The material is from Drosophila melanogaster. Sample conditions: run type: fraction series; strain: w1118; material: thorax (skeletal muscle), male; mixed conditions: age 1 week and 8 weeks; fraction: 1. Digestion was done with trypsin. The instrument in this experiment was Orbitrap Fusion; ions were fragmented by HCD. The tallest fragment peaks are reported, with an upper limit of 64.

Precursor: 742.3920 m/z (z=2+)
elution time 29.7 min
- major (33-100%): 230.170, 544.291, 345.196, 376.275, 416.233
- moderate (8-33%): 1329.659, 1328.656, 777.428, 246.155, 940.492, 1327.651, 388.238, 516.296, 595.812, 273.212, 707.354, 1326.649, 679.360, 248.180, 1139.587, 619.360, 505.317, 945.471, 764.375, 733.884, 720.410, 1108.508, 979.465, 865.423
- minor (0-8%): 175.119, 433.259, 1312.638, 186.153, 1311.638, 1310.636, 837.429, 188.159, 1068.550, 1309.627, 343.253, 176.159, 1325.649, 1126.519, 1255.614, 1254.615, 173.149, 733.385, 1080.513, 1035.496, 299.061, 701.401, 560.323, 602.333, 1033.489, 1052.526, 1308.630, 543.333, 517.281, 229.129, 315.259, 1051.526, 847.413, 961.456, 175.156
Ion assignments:
230.170  cleaved tag
345.196  b1
376.275  y1
388.238  a2
416.233  b2
505.317  y2
516.296  a3
544.291  b3
602.333  y3-NH3
619.360  y3
679.360  a4
707.354  b4
720.410  y4
733.385  precursor-H2O(2+)
733.884  precursor-NH3(2+)
764.375  b5
777.428  y5
837.429  a6
847.413  b6-H2O
865.423  b6
940.492  y6
961.456  b7-H2O
979.465  b7
1051.526  y7-NH3
1052.526  y7-NH3+i
1068.550  y7
1080.513  a8
1108.508  b8
1139.587  y8
Top hit: (+229.16)-DAQYGTNEK(+229.16) [99%]
PTMs: a TMT 6/10/11-plex tag on the N-terminus and a TMT 6/10/11-plex tag on K9; Elemental formula: C58[13C]8H104N14[15N]2O22; Error: -1.7 ppm; Matched intensity: 63%; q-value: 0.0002